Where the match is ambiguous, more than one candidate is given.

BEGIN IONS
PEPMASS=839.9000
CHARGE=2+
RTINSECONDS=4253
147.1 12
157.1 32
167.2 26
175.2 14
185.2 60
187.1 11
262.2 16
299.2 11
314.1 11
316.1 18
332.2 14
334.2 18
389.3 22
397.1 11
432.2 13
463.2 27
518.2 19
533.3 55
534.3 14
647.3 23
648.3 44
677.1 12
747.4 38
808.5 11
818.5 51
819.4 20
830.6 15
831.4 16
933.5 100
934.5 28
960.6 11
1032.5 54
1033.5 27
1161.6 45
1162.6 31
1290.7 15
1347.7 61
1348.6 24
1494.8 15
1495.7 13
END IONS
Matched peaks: 175.2 [y1 +R], 262.2 [y2 +S], 432.2 [y4 +GI], 533.3 [y5 +T], 648.3 [y6 +D], 747.4 [y7 +V], 818.5 [y8 +A], 933.5 [y9 +D], 1032.5 [y10 +V], 1161.6 [y11 +E], 1290.7 [y12 +E], 1347.7 [y13 +G], 1494.8 [y14 +F], 185.2 [b2 +(ac)-AA], 332.2 [b3 +F], 389.3 [b4 +G], 518.2 [b5 +E], 647.3 [b6 +E], 167.2 [b2-18], 314.1 [b3-18], 157.1 [a2], 534.3 [y5 13C], 819.4 [y8 13C], 934.5 [y9 13C], 1033.5 [y10 13C], 1162.6 [y11 13C], 1348.6 [y13 13C], 1495.7 [y14 13C]
Likeliest peptide: (ac)-AAFGEEVDAVDTGISR
Probability correct: 80%
Other possibilities: another sequence or form, probability 20%

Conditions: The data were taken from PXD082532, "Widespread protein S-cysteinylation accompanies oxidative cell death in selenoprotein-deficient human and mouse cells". The study covers Homo sapiens and Mus musculus. Sample details: extract: in-gel tryptic digest. The peptides result from digestion with trypsin. The mass spectrometer used was Orbitrap Fusion Lumos, with HCD as the fragmentation method. The fragment scans are low resolution (about ±0.5 m/z).